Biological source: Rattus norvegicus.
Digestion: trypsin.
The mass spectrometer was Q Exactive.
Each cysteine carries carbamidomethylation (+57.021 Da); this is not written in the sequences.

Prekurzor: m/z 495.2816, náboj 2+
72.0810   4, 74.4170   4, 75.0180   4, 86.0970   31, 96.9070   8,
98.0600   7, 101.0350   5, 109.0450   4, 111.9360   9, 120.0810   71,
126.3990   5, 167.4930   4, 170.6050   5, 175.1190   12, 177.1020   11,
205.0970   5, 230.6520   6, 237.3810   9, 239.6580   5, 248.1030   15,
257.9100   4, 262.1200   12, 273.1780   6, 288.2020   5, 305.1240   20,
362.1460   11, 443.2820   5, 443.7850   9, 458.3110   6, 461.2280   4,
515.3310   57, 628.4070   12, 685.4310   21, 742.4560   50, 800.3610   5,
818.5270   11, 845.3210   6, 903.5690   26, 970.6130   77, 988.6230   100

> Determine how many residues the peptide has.
10 amino acid residues.

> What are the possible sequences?
1. (+43.01)-GFGGIGGILR 85%

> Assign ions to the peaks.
{"86.0970": "Imm-L/I", "101.0350": "b1", "120.0810": "Imm-F", "175.1190": "y1", "177.1020": "int. FG-CO", "205.0970": "int. FG", "248.1030": "b2", "262.1200": "int. FGG", "288.2020": "y2", "305.1240": "b3", "362.1460": "b4", "458.3110": "y4", "515.3310": "y5", "628.4070": "y6", "685.4310": "y7", "742.4560": "y8"}

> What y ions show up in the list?
y1, y2, y4, y5, y6, y7 and y8.

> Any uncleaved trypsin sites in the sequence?
Zero missed sites.

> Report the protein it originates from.
Eukaryotic peptide chain release factor subunit 1 (Etf1, Q5U2Q7), residues 405 to 414.